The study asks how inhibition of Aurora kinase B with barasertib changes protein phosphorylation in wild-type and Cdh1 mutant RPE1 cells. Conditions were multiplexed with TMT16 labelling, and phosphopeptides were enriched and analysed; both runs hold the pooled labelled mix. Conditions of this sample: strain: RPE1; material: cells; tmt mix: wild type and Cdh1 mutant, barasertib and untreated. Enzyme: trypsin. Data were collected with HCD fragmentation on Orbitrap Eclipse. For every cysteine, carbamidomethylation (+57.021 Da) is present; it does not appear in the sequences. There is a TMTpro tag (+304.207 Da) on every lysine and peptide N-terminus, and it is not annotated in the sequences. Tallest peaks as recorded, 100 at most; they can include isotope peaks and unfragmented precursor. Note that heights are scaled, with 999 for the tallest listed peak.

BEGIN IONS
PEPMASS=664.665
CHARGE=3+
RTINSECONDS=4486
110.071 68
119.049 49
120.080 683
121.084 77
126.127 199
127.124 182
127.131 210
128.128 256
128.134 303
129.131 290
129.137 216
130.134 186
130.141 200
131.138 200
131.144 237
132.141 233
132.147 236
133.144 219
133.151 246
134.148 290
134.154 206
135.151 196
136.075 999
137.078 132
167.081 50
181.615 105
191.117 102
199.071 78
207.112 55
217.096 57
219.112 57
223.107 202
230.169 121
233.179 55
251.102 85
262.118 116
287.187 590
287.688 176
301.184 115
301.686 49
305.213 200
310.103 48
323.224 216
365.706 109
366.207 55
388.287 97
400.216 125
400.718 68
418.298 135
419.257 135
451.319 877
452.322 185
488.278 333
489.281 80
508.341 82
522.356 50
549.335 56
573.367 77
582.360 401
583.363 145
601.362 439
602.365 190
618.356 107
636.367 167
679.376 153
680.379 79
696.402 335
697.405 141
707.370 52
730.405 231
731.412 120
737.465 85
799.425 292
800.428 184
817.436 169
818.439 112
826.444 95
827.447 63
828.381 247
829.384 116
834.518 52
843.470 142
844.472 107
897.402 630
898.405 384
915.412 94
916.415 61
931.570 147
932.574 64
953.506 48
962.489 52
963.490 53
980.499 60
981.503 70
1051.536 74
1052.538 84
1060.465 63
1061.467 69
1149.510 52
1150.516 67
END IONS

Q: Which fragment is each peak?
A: 451.319 -> y1+ +K | 582.360 -> y2+ +M | 696.402 -> y3+ +N | 843.470 -> y4+ +F | 419.257 -> b1+ +N | 828.381 -> b4+ +S(ph)LE | 915.412 -> b5+ +S | 1149.510 -> b7+ +YA | 679.376 -> y3-NH3+ | 826.444 -> y4-NH3+ | 488.278 -> b2-H3PO4+ | 601.362 -> b3-H3PO4+ | 730.405 -> b4-H3PO4+ | 817.436 -> b5-H3PO4+ | 897.402 -> b5-H2O+ | 980.499 -> b6-H3PO4+ | 1060.465 -> b6-H2O+ | 1051.536 -> b7-H3PO4+ | 191.117 -> AF-CO internal | 219.112 -> AF internal | 223.107 -> SY-CO internal | 251.102 -> SY internal | 262.118 -> FN internal | 120.080 -> F immonium | 136.075 -> Y immonium | 305.213 -> tag ion | 126.127 -> reporter | 127.124 -> reporter | 127.131 -> reporter | 128.128 -> reporter | 128.134 -> reporter | 129.131 -> reporter | 129.137 -> reporter | 130.134 -> reporter | 130.141 -> reporter | 131.138 -> reporter | 131.144 -> reporter | 132.141 -> reporter | 132.147 -> reporter | 133.144 -> reporter | 133.151 -> reporter | 134.148 -> reporter | 134.154 -> reporter | 135.151 -> reporter | 121.084 -> F immonium iso1 | 137.078 -> Y immonium iso1 | 452.322 -> y1+ iso1 | 489.281 -> b2-H3PO4+ iso1 | 583.363 -> y2+ iso1 | 602.365 -> b3-H3PO4+ iso1 | 680.379 -> y3-NH3+ iso1 | 697.405 -> y3+ iso1 | 731.412 -> b4-H3PO4+ iso1 | 818.439 -> b5-H3PO4+ iso1 | 827.447 -> y4-NH3+ iso1 | 829.384 -> b4+ iso1 | 844.472 -> y4+ iso1 | 898.405 -> b5-H2O+ iso1 | 916.415 -> b5+ iso1 | 981.503 -> b6-H3PO4+ iso1 | 1052.538 -> b7-H3PO4+ iso1 | 1061.467 -> b6-H2O+ iso1 | 1150.516 -> b7+ iso1

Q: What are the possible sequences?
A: NS(ph)LESYAFNMK
Probability correct: 99%
Next best: none close

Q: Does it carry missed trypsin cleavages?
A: It has none.

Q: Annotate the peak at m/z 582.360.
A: The signal at m/z 582.360 corresponds to y2+, namely the last 2 residues (MK), charge 1+.

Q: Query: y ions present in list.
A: y1, y2, y3 and y4.

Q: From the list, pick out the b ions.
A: b1, b4, b5 and b7.